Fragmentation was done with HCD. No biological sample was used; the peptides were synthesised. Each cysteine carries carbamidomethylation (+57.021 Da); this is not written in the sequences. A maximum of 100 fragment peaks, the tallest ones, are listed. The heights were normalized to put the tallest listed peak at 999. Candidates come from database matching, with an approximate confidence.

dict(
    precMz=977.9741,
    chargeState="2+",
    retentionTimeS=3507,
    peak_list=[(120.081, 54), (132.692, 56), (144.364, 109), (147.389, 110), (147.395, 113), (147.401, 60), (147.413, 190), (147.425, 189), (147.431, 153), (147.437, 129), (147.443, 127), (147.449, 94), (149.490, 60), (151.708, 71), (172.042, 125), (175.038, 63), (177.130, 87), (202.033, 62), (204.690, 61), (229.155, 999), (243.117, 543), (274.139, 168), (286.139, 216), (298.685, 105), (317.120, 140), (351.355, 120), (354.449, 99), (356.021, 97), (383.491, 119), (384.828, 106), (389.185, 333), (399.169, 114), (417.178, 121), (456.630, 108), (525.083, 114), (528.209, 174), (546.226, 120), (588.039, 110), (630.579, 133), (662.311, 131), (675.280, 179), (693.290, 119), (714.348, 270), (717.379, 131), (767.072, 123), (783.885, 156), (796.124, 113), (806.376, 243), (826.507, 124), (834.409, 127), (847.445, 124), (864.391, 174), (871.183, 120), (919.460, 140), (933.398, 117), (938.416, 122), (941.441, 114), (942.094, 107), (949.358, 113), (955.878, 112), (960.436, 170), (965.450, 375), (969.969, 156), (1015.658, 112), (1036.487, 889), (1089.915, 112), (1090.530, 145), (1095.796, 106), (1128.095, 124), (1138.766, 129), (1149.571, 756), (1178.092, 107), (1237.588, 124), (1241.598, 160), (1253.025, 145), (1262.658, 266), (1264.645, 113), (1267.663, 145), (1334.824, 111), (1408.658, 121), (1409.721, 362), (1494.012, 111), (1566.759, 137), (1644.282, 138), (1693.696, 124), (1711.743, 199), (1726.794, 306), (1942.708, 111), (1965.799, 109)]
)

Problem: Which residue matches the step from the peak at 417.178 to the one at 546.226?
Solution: The gap equals 129.048 and corresponds to glutamate (E), which has a residue mass of 129.043.

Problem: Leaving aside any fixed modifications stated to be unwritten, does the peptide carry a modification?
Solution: None to report.

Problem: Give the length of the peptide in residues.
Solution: Residues: 17.

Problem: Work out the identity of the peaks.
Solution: 120.081: F immonium, 229.155: y2, 286.139: b3, 389.185: y3, 399.169: b4-H2O, 417.178: b4, 528.209: b5-H2O, 546.226: b5, 675.280: b6-H2O, 693.290: b6, 714.348: y6, 783.885: b14²⁺, 806.376: b7, 919.460: b8, 965.450: y8, 1036.487: y9, 1149.571: y10, 1241.598: b11, 1262.658: y11, 1409.721: y12, 1566.759: b14, 1726.794: b15

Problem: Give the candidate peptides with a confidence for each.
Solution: EGVMEFLLANHPLDCPI
Confidence in the match: 0.99

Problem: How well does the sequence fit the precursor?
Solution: The error is +0.4 ppm, given a calculated m/z of 977.9737.

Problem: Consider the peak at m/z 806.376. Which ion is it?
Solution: That peak, m/z 806.376, is b7: the first 7 residues (EGVMEFL), charge 1+.